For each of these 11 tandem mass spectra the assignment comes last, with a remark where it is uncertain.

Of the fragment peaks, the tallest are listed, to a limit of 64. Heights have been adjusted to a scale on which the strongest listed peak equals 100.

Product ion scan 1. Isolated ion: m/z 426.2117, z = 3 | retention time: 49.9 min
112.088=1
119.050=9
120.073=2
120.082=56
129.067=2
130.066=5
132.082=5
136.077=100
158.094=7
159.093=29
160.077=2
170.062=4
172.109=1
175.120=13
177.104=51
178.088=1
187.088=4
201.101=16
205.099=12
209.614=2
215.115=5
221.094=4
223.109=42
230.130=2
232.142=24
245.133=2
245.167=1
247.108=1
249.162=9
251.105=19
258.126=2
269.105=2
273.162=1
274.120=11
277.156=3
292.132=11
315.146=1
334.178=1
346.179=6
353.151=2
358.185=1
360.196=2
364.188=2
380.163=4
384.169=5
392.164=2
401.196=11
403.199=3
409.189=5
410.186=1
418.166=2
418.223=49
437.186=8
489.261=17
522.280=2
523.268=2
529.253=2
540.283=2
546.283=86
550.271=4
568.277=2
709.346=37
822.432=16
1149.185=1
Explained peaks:
mz,ion
112.088,imm. R-NH3
120.082,imm. F
129.067,int. GA
136.077,imm. Y
158.094,y1-NH3
159.093,imm. W
175.120,y1
177.104,a2
187.088,b2-H2O
201.101,y3-NH3++
205.099,b2
209.614,y3++
215.115,y2-NH3
221.094,int. YG
223.109,int. SY-CO
230.130,int. AW-CO
232.142,y2
245.133,y4++
249.162,int. YL-CO
251.105,int. SY
258.126,int. AW
274.120,b3-H2O
277.156,int. YL
292.132,b3
315.146,int. GAW
334.178,int. LYG
346.179,int. SYL-H2O
364.188,int. SYL
401.196,y3-NH3
418.223,y3
437.186,b4-H2O
489.261,y4
529.253,y5-NH3
540.283,a5
546.283,y5
550.271,b5-H2O
568.277,b5
709.346,y6
822.432,y7
Peptide: GFSYLYGAWGR
Confidence: confident, 99%
Calculated monoisotopic mass: 1275.6037 Da
Species: Homo sapiens

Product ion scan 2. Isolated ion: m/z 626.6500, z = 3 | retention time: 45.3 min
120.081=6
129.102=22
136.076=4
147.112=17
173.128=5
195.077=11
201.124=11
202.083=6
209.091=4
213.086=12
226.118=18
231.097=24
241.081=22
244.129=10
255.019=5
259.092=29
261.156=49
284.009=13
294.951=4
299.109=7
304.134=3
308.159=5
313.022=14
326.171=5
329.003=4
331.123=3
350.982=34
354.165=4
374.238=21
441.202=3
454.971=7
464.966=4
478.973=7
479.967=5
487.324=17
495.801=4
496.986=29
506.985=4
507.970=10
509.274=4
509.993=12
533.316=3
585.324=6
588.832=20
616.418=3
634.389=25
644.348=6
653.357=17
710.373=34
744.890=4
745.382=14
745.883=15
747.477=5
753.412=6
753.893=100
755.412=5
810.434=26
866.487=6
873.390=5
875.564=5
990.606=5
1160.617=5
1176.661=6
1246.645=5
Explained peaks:
mz,ion
120.081,imm. F
129.102,y1-H2O
147.112,y1
173.128,int. IS-CO
201.124,int. IS
202.083,int. SN
231.097,a2
241.081,b2-H2O
244.129,y2-NH3
259.092,b2
261.156,y2
331.123,int. SNE
354.165,b3-H2O
374.238,y3
441.202,b4-H2O
487.324,y4
495.801,y8++
588.832,y10++
634.389,y5
644.348,y11-H2O++
653.357,y11++
710.373,y12++
744.890,y13-H2O++
745.382,y13-NH3++
745.883,y13-NH3++ isotope
747.477,y6
753.893,y13++
810.434,y14++
875.564,y7
990.606,y8
1176.661,y10
Peptide: EQ[Deamidated]ISNEGEDKIFLINK
Confidence: fairly confident, 90%
Calculated monoisotopic mass: 1876.9418 Da
Species: Homo sapiens

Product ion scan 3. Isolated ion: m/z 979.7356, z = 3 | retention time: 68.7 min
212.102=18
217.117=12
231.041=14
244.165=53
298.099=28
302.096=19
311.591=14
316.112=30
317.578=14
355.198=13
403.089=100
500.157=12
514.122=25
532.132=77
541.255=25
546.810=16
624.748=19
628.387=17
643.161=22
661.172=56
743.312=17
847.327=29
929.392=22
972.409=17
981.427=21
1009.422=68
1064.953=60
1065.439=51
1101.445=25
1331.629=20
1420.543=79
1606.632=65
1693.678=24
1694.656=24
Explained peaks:
mz,ion
212.102,int. GPG
244.165,y2
302.096,int. DGE
316.112,int. GEE
355.198,int. PGLS
500.157,int. SDHC[Carbamidomethyl]
541.255,y4
624.748,y10++
743.312,y6
847.327,y14++
929.392,y7
972.409,y17-NH3++
1009.422,y18++
1064.953,y19-NH3++
1101.445,y9
1420.543,y12
1606.632,y13
1693.678,y14
Peptide: C[Carbamidomethyl]SDGEELQGPGLSWGDFGDWSDHC[Carbamidomethyl]PK with an M+1 precursor
Confidence: fairly confident, 90%
Calculated monoisotopic mass: 2935.1814 Da
Species: Homo sapiens

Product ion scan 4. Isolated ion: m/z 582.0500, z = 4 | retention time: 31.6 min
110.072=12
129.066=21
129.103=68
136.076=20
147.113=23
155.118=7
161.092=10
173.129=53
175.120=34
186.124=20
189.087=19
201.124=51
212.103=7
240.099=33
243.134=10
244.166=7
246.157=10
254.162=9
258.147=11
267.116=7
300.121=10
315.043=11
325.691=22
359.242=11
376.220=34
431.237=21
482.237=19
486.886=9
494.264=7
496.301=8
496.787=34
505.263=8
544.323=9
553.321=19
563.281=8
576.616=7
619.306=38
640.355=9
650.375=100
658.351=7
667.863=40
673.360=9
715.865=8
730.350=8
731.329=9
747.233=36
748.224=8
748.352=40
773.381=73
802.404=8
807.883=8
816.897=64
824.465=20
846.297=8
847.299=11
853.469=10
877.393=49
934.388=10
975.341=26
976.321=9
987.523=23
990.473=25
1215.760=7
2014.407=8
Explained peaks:
mz,ion
110.072,imm. H
129.103,y1-H2O
147.113,y1
258.147,y2-NH3
376.220,y3
482.237,b4
505.263,y4
619.306,y5
667.863,b12++
731.329,y6-NH3
748.352,y6
877.393,y7
990.473,y8
Peptide: KSEHLSVRPQTALEENETQK with an M+1 precursor
Confidence: tentative, 50%
Also possible: KSEHLSVRPQ[Deamidated]TALEENETQK [tentative, 40%]
Species: Homo sapiens

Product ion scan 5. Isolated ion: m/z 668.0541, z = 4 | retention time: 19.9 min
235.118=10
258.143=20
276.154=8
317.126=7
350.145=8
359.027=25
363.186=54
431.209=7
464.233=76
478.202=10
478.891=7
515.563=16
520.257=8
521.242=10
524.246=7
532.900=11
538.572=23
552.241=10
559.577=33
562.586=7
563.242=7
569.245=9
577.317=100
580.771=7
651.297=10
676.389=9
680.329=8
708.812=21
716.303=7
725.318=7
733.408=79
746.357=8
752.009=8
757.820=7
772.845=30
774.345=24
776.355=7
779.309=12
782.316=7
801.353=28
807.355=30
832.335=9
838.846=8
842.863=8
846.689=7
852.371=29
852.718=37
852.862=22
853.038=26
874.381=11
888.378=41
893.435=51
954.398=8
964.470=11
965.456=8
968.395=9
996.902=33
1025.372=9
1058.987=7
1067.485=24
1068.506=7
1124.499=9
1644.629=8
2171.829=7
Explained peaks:
mz,ion
235.118,int. PH
258.143,y2-H2O
276.154,y2
317.126,int. C[Carbamidomethyl]GV
350.145,int. PHD
363.186,y3
431.209,int. LTSE
464.233,y4
478.202,int. PHDQ
515.563,b13+++
524.246,a5
552.241,b5
577.317,y5
651.297,b11++
676.389,y6
680.329,b6
708.812,b12++
733.408,y7
752.009,y19+++
772.845,b13++
801.353,y14++
852.371,y22+++
852.862,b14++
888.378,b15++
893.435,y8
964.470,y9
968.395,b16++
996.902,b17++
1058.987,y18++
1067.485,b9
1124.499,y10
Peptide: LGEDHKQC[Carbamidomethyl]VPHDQC[Carbamidomethyl]AC[Carbamidomethyl]GVLTSEK with an M+1 precursor
Confidence: fairly confident, 90%
Calculated monoisotopic mass: 2667.1840 Da
Species: Homo sapiens

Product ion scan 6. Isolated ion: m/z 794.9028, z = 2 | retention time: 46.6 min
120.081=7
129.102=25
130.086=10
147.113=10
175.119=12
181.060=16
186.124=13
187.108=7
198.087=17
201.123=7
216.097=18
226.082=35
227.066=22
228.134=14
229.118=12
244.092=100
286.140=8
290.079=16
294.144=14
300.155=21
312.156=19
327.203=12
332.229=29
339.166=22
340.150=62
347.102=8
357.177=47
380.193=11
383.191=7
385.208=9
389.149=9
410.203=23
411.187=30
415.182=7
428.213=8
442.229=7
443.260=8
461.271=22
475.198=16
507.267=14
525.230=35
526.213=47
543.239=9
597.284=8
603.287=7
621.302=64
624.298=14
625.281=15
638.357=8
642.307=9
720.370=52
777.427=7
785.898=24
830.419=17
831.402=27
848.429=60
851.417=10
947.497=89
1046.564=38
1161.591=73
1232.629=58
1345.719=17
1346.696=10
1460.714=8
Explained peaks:
mz,ion
129.102,y1-H2O
130.086,y1-NH3
147.113,y1
186.124,int. GK
201.123,int. DL-CO
216.097,a2
226.082,b2-H2O
227.066,b2-NH3
228.134,int. VQ
229.118,int. DL
244.092,b2
286.140,int. ADV
290.079,int. C[Carbamidomethyl]E
300.155,int. DLA
327.203,int. VVQ
332.229,y3
339.166,b3-H2O
340.150,b3-NH3
347.102,int. C[Carbamidomethyl]EG
357.177,b3
385.208,int. ADVV
389.149,int. VC[Carbamidomethyl]E
410.203,b4-H2O
411.187,b4-NH3
415.182,int. DLAD
428.213,b4
442.229,int. DVVQ
443.260,y4-H2O
461.271,y4
475.198,int. C[Carbamidomethyl]EGK
525.230,b5-H2O
526.213,b5-NH3
543.239,b5
603.287,y5-H2O
621.302,y5
624.298,b6-H2O
625.281,b6-NH3
642.307,b6
720.370,y6
785.898,precursor-H2O++
830.419,y7-H2O
831.402,y7-NH3
848.429,y7
851.417,b8-H2O
947.497,y8
1046.564,y9
1161.591,y10
1232.629,y11
1345.719,y12
Peptide: QDLADVVQVC[Carbamidomethyl]EGKK
Confidence: confident, 99%
Calculated monoisotopic mass: 1587.7927 Da
Species: Homo sapiens

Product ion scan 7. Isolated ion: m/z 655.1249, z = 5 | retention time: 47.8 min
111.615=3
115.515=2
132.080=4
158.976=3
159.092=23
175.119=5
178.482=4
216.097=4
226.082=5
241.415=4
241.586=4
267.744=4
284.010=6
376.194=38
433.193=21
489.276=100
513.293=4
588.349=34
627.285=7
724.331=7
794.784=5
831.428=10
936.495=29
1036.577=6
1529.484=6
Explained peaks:
mz,ion
159.092,imm. W
175.119,y1
216.097,int. TN
376.194,y3
489.276,y4
588.349,y5
627.285,b5
724.331,b6
831.428,y7
936.495,b8
Peptide: LNDHFPLVVWQTGSGTQTNMNVNEVISNR with an M+1 precursor
Confidence: fairly confident, 90%
Calculated monoisotopic mass: 3269.5888 Da
Species: Homo sapiens

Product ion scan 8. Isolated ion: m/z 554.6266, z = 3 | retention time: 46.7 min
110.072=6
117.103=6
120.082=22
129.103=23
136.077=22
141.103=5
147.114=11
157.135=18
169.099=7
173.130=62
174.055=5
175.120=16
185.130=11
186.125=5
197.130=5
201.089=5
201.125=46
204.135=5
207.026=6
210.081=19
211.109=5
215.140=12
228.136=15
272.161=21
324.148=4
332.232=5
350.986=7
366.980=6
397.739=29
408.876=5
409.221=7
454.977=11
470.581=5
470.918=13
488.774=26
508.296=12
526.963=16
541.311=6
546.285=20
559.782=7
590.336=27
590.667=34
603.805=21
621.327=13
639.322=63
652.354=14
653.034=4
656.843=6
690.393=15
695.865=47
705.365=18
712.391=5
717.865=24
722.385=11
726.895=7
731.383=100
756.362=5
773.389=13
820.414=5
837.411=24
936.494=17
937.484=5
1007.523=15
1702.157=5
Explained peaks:
mz,ion
120.082,imm. F
157.135,int. LA-CO
173.130,a2
175.120,y1
185.130,int. LA
201.125,b2
272.161,b3
409.221,y6-NH3++
488.774,y8++
546.285,y9++
603.805,y10++
639.322,y11++
695.865,y12++
722.385,y13-H2O++
731.383,y13++
Peptide: SLALADDAAFRERAR
Confidence: fairly confident, 90%
Also possible: VQGLEQAVDNFEGKK [doubtful, 5%]
Calculated monoisotopic mass: 1660.8645 Da
Species: Homo sapiens

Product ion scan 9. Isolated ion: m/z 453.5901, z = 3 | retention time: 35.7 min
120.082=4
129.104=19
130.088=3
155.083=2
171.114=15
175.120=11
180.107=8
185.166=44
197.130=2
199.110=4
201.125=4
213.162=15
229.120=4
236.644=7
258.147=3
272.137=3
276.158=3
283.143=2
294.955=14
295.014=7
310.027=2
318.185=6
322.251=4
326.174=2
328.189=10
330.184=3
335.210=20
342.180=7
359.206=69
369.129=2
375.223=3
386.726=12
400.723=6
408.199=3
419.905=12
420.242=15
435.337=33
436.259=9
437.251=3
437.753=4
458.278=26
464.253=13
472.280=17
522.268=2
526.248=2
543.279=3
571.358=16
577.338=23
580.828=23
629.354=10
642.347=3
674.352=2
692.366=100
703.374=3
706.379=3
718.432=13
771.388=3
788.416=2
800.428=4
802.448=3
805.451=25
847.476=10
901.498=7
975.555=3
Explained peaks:
mz,ion
120.082,imm. F
171.114,a2
175.120,y1
180.107,y3++
199.110,b2
283.143,int. PGGA
342.180,y3-NH3
359.206,y3
419.905,y12+++
420.242,y12+++ isotope
458.278,y4
571.358,y5
580.828,y11++
629.354,y12++
718.432,y6
771.388,b8-NH3
847.476,y7
901.498,b9
975.555,y8
Peptide: TPGGAKEFLVPSR
Confidence: confident, 99%
Calculated monoisotopic mass: 1357.7354 Da
Species: Homo sapiens

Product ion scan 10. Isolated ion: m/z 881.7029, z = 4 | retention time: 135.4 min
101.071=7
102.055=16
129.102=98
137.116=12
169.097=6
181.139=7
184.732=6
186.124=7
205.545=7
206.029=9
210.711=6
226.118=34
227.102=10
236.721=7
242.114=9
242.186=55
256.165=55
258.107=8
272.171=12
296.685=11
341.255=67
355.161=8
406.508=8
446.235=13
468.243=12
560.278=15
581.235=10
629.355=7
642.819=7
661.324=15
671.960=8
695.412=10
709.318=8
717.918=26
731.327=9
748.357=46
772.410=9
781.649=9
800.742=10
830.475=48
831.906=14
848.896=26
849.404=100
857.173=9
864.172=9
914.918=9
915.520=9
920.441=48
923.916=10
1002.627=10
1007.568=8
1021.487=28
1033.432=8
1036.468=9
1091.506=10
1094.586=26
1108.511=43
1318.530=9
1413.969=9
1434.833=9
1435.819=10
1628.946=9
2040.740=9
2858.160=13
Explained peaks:
mz,ion
101.071,imm. Q
102.055,imm. E
129.102,y1-H2O
169.097,int. PA
226.118,int. QP
227.102,int. PE
242.186,b2
258.107,int. EQ
341.255,b3
355.161,int. PEQ
446.235,y4
468.243,int. PEQI
560.278,y5
661.324,y6
695.412,b6
717.918,b13++
731.327,y7-NH3
748.357,y7
830.475,b15++
849.404,y8
920.441,y9
923.916,y19-NH3++
1021.487,y10
1036.468,y21-NH3++
1108.511,y11
1434.833,b13
Peptide: IKVPEQIKPSVSQPQPANSNNGTSTATSTNNNAK with an M+1 precursor
Confidence: tentative, 50%
Also possible: IKVPEQIKPSVSQPQPANSNN[Deamidated]GTSTATSTNNNAK [doubtful, 25%]; IKVPEQIKPSVSQPQPAN[Deamidated]SNNGTSTATSTNNNAK [doubtful, 5%]; IKVPEQIKPSVSQPQPANSN[Deamidated]NGTSTATSTNNNAK [doubtful, 5%]
Species: Homo sapiens

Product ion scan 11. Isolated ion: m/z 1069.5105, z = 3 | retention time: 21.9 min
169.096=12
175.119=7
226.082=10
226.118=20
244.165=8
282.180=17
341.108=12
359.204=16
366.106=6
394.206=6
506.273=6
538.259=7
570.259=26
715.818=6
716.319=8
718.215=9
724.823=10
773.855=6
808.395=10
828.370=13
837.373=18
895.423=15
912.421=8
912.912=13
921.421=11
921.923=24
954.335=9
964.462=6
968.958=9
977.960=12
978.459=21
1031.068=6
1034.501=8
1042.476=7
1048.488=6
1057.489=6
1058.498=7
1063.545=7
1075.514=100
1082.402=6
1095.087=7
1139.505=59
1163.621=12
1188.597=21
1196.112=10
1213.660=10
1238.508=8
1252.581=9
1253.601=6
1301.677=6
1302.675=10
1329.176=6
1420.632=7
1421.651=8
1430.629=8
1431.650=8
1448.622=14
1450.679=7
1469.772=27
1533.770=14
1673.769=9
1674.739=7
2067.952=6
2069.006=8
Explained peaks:
mz,ion
169.096,int. PA
175.119,y1
226.082,b2-H2O
226.118,int. PQ
282.180,int. PAL
341.108,b3-H2O
359.204,y3
394.206,int. PQPA
506.273,y4
538.259,y10-CH4SO++
570.259,y10++
715.818,b12-H2O++
716.319,b12-NH3++
718.215,b6
724.823,b12++
808.395,y7
828.370,b14-H2O++
837.373,b14++
895.423,y8
912.421,b16-H2O++
912.912,b16-NH3++
921.421,b16++
954.335,b8
968.958,b17-H2O++
977.960,b17++
978.459,y9-CH4SO
1034.501,b18++
1042.476,y9
1075.514,y10-CH4SO
1082.402,b9
1139.505,y10
1188.597,y11-CH4SO
1238.508,b10
1252.581,y11
1301.677,y12-CH4SO
1302.675,y23++
1430.629,b12-H2O
1448.622,b12
1469.772,y14-CH4SO
1533.770,y14
1673.769,b14
Peptide: ENDEDDVHQRPLPQPALLPM[Oxidation]SSNTFPSR
Confidence: confident, 99%
Calculated monoisotopic mass: 3205.5098 Da
Species: Homo sapiens

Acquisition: The biological source of the sample is Homo sapiens. Proteins were proteolysed with trypsin. Method used for fragmentation: HCD.